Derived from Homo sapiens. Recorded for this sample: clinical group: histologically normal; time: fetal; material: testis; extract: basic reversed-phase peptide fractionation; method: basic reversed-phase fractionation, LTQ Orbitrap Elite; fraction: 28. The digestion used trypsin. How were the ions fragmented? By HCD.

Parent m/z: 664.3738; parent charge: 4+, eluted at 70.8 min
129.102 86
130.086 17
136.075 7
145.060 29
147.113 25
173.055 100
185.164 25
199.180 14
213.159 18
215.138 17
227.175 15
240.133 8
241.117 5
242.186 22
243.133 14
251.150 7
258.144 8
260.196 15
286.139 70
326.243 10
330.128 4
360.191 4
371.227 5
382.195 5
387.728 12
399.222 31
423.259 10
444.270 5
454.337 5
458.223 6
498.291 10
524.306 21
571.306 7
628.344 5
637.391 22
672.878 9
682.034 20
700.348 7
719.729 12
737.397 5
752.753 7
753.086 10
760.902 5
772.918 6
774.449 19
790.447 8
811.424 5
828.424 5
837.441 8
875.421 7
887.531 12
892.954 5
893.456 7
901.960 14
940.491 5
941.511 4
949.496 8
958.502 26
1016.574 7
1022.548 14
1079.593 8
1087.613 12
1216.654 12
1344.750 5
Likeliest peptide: [Carbamyl]-ELLVLKLEEAEKEAELHLTYLK (confidence 99%)
Modifications: carbamylation on the N-terminus; Chemical formula: C121H200N28O38; Theoretical neutral mass: 2653.4578 Da; Error: +3.1 ppm; Explained intensity: 91%; Backbone bonds with an ion: 21 of 21; From protein: RING finger protein 214 (RNF214, Q8ND24); Location: 361-382; Organism: Homo sapiens
Ion assignments:
129.10,y1-H2O
130.09,y1-NH3
136.08,Y immonium
145.06,a1
147.11,y1
173.06,b1
185.16,internal LV-CO
199.18,internal LL-CO
213.16,internal LV
215.14,internal LT
227.18,internal LL
242.19,y2-H2O
243.13,internal LE
251.15,internal LH
258.14,a2
260.20,y2
286.14,b2
326.24,internal LLV
330.13,internal EEA
371.23,a3
387.73,y6²⁺
399.22,b3
423.26,y3
444.27,y7²⁺
454.34,internal LVLK
458.22,internal EAEK
498.29,b4
524.31,y4
637.39,y5
672.88,y11²⁺
682.03,y17³⁺
719.73,y18³⁺
737.40,y12²⁺
752.75,y19³⁺
753.09,y19³⁺ iso1
772.92,y13²⁺
774.45,y6
790.45,y20³⁺
837.44,y14²⁺
887.53,y7
892.95,y15-H2O²⁺
893.46,y15-H2O²⁺ iso1
901.96,y15²⁺
949.50,y16-H2O²⁺
958.50,y16²⁺
1016.57,y8
1022.55,y17²⁺
1087.61,y9
1216.65,y10
1344.75,y11